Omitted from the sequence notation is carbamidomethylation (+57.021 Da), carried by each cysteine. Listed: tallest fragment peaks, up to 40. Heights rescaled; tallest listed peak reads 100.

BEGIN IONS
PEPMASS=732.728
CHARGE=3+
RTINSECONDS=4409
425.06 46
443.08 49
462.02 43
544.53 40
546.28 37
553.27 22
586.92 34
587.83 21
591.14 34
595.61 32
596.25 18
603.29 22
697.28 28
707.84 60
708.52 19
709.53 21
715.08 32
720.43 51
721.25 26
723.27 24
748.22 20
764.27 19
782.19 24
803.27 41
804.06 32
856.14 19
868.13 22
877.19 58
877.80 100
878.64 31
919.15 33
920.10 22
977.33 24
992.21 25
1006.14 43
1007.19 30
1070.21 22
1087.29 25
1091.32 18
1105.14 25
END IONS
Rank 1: IETVPELPLVVSDNVESVEK
Chance of being right: 99%
Chemical formula: C97H162N22O35
Calculated monoisotopic mass: 2195.1573 Da
Cleavages seen: 9 of 19
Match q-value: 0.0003
Observed mass: 2195.162 Da
Annotation:
462.02 → y4
591.14 → y5
919.15 → y8
1006.14 → y9
1105.14 → y10
553.27 → y10^2
707.84 → y13^2
877.80 → y16^2
977.33 → y18^2
443.08 → b4
782.19 → b7
992.21 → b9
1091.32 → b10
546.28 → b10^2
595.61 → b11^2
803.27 → b15^2
1087.29 → y10-H2O
764.27 → y14^2 or b7-H2O
868.13 → b16^2 or y16-H2O^2
920.10 → y8 13C
1007.19 → y9 13C

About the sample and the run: The proteins had been digested by trypsin. Fragment ions were generated by CID. Expect fragment mass errors of up to 0.5 m/z.